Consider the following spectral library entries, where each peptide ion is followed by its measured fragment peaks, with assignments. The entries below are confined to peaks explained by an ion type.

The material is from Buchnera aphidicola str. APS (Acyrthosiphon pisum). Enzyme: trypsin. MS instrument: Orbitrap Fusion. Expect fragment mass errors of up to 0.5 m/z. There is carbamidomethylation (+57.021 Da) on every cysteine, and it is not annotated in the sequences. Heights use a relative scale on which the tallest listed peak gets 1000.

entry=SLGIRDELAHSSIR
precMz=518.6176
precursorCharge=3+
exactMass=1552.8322
#m/z	intensité	attribution
110.18	205	immonium H
173.11	879	a2
175.06	296	y1
201.15	132	b2
288.21	441	y2
300.27	613	y5^2+
335.87	150	y6^2+
375.18	127	y3
462.29	750	y4
463.38	165	y4 13C
512.82	364	precursor-H2O^3+
599.39	336	y5
600.36	131	y5 13C
642.47	118	b6
670.40	187	y6
677.60	1000	y12^2+
771.43	319	b7
884.66	213	b8
955.54	428	b9
956.60	266	b9 13C
ID confidence: 99%

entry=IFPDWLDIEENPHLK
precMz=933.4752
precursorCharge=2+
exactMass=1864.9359
#m/z	intensité	attribution
120.15	753	immonium F
129.21	521	y1-H2O
147.14	418	y1
159.13	727	immonium W
233.26	500	a2
260.21	510	y2
494.40	717	y4
803.57	1000	y13^2+
866.55	416	y7
979.62	531	y8
1094.62	682	y9
1095.71	363	y9 13C
ID confidence: 99%

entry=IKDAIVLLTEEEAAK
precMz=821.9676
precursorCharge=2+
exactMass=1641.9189
#m/z	intensité	attribution
129.11	1000	y1-H2O
147.08	202	y1
242.27	157	b2
272.19	136	y3-NH3
289.20	142	y3
357.24	224	b3
428.29	191	b4
541.34	248	b5
640.41	238	b6
753.50	147	b7
765.56	210	y14^2+
777.47	284	y7
890.57	378	y8
1003.62	565	y9
1102.68	549	y10
1103.74	140	y10 13C
1215.74	189	y11
1401.84	226	y13
ID confidence: 99%

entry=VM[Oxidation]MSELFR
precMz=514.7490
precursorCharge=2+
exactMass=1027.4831
#m/z	intensité	attribution
120.19	210	immonium F
175.10	296	y1
247.16	246	b2
435.40	147	y3
564.35	171	y4
651.40	524	y5
652.40	97	y5 13C
782.44	1000	y6
783.47	267	y6 13C
929.50	131	y7
ID confidence: 99%